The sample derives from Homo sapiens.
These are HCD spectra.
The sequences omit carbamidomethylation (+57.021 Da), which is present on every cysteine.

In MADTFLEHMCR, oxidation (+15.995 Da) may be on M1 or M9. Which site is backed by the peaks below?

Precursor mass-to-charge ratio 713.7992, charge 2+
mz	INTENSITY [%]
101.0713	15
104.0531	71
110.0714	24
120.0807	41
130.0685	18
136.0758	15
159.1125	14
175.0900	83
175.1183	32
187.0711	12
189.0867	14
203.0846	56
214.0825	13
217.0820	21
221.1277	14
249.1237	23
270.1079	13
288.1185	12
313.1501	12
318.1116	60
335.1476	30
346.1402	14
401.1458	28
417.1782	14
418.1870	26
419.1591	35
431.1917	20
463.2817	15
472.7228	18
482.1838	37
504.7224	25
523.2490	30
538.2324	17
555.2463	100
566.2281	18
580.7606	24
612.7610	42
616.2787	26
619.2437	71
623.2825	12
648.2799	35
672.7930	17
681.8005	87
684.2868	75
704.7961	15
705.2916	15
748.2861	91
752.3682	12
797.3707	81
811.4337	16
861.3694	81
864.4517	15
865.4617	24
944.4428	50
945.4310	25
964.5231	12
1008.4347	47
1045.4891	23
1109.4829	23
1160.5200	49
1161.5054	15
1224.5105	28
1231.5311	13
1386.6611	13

Localization to M9 is in line with y8++ at 555.2463, y5 at 748.2861 and y6 at 861.3694; localization to M1 is not. It sits on M9: MADTFLEHM[Oxidation]CR.

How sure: 0.99
Peaks accounted for:
555.2463: y8++
748.2861: y5
681.8005: parent-CH4SO++
175.0900: a2
797.3707: y6-CH4SO
861.3694: y6
684.2868: y5-CH4SO
619.2437: y4
104.0531: imm M
318.1116: b3
203.0846: b2
944.4428: y7-CH4SO
1160.5200: y9-CH4SO
1008.4347: y7
612.7610: y9++
120.0807: imm F
482.1838: y3
648.2799: y10++
419.1591: b4
175.1183: y1
523.2490: y8-CH4SO++
335.1476: y2
401.1458: b4-H2O
1224.5105: y9
616.2787: y10-CH4SO++
418.1870: y3-CH4SO
504.7224: y7++
580.7606: y9-CH4SO++
110.0714: imm H
1109.4829: y8
249.1237: TF internal
1045.4891: y8-CH4SO
217.0820: DT internal
431.1917: y6++
566.2281: b5
472.7228: y7-CH4SO++
538.2324: a5
705.2916: parent-NH3++
704.7961: parent-H2O++
221.1277: TF-CO internal
189.0867: DT-CO internal
270.1079: ADT-H2O internal
187.0711: AD internal
288.1185: ADT internal